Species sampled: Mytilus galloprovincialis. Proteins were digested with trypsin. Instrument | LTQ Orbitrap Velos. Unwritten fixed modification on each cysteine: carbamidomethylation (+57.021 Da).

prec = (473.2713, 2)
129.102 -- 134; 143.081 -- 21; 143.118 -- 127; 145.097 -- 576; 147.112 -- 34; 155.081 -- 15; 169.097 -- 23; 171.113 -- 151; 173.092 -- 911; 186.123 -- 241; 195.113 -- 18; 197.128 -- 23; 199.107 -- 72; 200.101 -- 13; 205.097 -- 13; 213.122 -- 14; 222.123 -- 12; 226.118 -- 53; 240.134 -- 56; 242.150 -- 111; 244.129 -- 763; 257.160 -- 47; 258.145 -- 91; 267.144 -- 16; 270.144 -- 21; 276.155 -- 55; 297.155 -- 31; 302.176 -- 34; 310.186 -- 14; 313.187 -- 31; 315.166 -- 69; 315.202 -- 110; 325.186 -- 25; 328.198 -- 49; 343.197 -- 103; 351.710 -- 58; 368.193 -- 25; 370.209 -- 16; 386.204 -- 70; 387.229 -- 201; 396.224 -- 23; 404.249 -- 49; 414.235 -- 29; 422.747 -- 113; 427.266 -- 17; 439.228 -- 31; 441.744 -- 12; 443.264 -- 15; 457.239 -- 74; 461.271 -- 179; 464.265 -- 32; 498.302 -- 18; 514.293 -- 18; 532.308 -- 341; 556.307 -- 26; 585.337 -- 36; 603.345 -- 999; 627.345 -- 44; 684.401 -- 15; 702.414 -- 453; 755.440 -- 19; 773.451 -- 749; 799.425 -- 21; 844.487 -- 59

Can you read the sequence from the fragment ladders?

The precursor at m/z 473.2713, charge 2+, has a neutral mass of 944.528 Da.

Beginning at water plus a proton (19.018), read the y ions from the C-terminus:
y1 147.112: +128.094 = K
y2 276.155: +129.043 = E
y3 404.249: +128.094 = K
y4 461.271: +57.022 = G
y5 532.308: +71.037 = A
y6 603.345: +71.037 = A
y7 702.414: +99.069 = V
y8 773.451: +71.037 = A
y9 844.487: +71.036 = A
Subtracting the last y ion from MH+: 101.05 = T

The b-ion series, read from the N-terminus, with a start of 1.007 (one proton):
b2 173.092: +172.085 = a gap that could be A + T
b3 244.129: +71.037 = A
b4 343.197: +99.068 = V
b5 414.235: +71.038 = A
b ion 799.425: +385.190 = a stretch of undetermined residues
Between the last b ion and the whole peptide (MH+ - H2O): 128.10 = K

So the match is TAAVAAGKEK, and its mass works out to 944.529 Da.

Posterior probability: 0.99
Peaks accounted for:
- 129.102: y1-H2O
- 143.081: int(AA)
- 143.118: int(AV-CO)
- 145.097: a2
- 147.112: y1
- 155.081: b2-H2O
- 171.113: int(AV)
- 173.092: b2
- 186.123: int(GK)
- 200.101: int(AAG)
- 226.118: b3-H2O
- 242.150: int(AAV)
- 244.129: b3
- 257.160: int(AGK)
- 258.145: y2-H2O
- 276.155: y2
- 297.155: int(GKE-H2O)
- 302.176: y6 2+
- 313.187: int(AAVA)
- 315.166: int(GKE)
- 315.202: a4
- 325.186: b4-H2O
- 328.198: int(AAGK)
- 343.197: b4
- 351.710: y7 2+
- 386.204: int(AGKE)
- 387.229: y8 2+
- 396.224: b5-H2O
- 404.249: y3
- 414.235: b5
- 422.747: y9 2+
- 443.264: y4-H2O
- 461.271: y4
- 464.265: precursor-H2O 2+
- 514.293: y5-H2O
- 532.308: y5
- 585.337: y6-H2O
- 603.345: y6
- 684.401: y7-H2O
- 702.414: y7
- 755.440: y8-H2O
- 773.451: y8
- 799.425: b9
- 844.487: y9